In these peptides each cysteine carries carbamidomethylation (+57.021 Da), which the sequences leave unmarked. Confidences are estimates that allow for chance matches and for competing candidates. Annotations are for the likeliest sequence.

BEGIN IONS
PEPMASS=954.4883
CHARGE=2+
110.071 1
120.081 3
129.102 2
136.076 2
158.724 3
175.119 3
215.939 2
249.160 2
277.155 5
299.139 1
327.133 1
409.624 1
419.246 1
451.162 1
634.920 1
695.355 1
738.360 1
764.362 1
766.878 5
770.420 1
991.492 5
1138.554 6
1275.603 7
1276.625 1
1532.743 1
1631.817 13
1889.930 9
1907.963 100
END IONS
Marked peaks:
- y1 +R, 175.12
- y3 +ML, 419.25
- y6 +TED, 764.36
- y8 +NI, 991.49
- y9 +F, 1138.55
- y10 +H, 1275.60
- y12++ +SL, 738.36
- y13 +G, 1532.74
- y13++, 766.88
- y14 +V, 1631.82
- b2 +LY, 277.16
- b7, 770.42
- a2, 249.16
- parent, 1907.96
- imm H, 110.07
- imm F, 120.08
- imm Y, 136.08
Ranked matches: {"LYVGSLHFNITEDMLR": 0.99}
Modified residues: none
Formula: C86H134N22O25S
Theoretical neutral mass: 1906.9611 Da
Explained intensity: 87%
Cleavages seen: 9 of 15
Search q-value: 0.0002
Neutral mass: 1906.962 Da
Residues whose order the peaks leave open: L1-Y2, S5-L6, N9-I10, T11-D13, M14-L15

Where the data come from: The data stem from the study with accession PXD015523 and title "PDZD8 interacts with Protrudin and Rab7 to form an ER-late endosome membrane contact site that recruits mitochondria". The sample was prepared from Homo sapiens. Recorded for this sample: strain: HCT116; material: cells; treatment: DSP crosslinking; extract: immunoprecipitation, on-bead tryptic digest. Protease: trypsin. Spectra from Q Exactive Plus. Peaks come from MaxQuant's processed lists, in which most multiply charged fragments are given as 1+.